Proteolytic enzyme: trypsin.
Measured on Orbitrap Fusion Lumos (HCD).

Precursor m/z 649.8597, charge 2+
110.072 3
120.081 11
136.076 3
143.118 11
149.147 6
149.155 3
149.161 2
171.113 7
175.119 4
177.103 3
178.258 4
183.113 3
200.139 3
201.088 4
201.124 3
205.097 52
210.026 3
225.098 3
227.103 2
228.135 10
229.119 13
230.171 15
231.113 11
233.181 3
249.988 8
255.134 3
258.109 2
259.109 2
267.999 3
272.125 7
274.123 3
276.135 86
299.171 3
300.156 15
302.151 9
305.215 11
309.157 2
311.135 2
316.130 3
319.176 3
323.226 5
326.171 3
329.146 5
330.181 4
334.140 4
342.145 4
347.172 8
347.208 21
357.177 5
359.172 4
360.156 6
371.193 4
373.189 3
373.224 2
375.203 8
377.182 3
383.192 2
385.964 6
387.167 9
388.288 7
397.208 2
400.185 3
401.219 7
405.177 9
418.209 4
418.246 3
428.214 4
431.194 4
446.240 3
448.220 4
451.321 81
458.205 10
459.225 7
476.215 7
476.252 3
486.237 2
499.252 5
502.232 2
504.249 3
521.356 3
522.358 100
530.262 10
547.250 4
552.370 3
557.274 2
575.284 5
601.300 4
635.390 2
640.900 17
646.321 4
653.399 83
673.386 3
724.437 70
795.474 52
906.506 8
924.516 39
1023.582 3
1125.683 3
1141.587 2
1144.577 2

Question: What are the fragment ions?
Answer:
m/z 120.081: imm(F)
m/z 143.118: AV-CO internal
m/z 171.113: AV internal
m/z 177.103: a2
m/z 201.088: EA internal
m/z 201.124: VE-CO internal
m/z 205.097: b2
m/z 228.135: GAV internal
m/z 229.119: VE internal
m/z 272.125: EAA internal
m/z 274.123: AAM internal
m/z 276.135: b3
m/z 300.156: AVE internal
m/z 305.215: whole tag
m/z 347.208: a4
m/z 357.177: GAVE internal
m/z 371.193: AVEA internal
m/z 375.203: b4
m/z 451.321: y1
m/z 476.252: a5
m/z 486.237: b5-H2O
m/z 504.249: b5
m/z 522.358: y2
m/z 557.274: b6-H2O
m/z 575.284: b6
m/z 635.390: y3-H2O
m/z 646.321: b7
m/z 653.399: y3
m/z 724.437: y4
m/z 795.474: y5
m/z 906.506: y6-H2O
m/z 924.516: y6
m/z 1023.582: y7

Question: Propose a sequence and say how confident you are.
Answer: FGAVEAAMAK(tmtpro) (99%)

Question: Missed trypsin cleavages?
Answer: Count: 0.

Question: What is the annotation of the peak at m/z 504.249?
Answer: m/z 504.249 = b5; the first 5 residues (FGAVE), charge 1+.